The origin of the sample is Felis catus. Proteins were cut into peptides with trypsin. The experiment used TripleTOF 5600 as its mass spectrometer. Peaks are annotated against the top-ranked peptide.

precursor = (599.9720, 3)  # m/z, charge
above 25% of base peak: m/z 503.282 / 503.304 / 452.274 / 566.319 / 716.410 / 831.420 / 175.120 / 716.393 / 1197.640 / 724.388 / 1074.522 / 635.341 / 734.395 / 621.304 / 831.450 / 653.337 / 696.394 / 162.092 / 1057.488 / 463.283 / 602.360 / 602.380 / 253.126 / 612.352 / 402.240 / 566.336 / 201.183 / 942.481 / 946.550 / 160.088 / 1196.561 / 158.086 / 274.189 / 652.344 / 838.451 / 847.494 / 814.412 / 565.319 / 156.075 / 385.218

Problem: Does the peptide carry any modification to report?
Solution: Yes. To report: an iTRAQ 8-plex tag on the N-terminus.

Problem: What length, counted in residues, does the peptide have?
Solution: 13 residues long.

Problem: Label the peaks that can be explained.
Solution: 175.120 = y1, 274.189 = y2, 385.218 = y3-NH3, 402.240 = y3, 452.274 = b1, 503.304 = y4, 566.319 = b2, 602.360 = y5, 635.341 = b3-H2O, 716.410 = y6, 724.388 = b4, 814.412 = y7-NH3, 831.420 = y7, 838.451 = b5, 942.481 = y8-H2O, 1057.488 = y9-NH3, 1074.522 = y9, 1196.561 = b8

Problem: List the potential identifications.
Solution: [iTRAQ8plex]-FNSANEDNVTQVR (firm)

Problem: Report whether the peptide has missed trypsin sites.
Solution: Count: 0.

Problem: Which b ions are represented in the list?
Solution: b1, b2, b4, b5 and b8.

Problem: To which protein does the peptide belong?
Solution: Catalase (CAT, A0ABI7Z787), residues 482 to 494.

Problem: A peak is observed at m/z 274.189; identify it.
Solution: The peak at m/z 274.189 is the ion y2, which here means the last 2 residues (VR), charge 1+.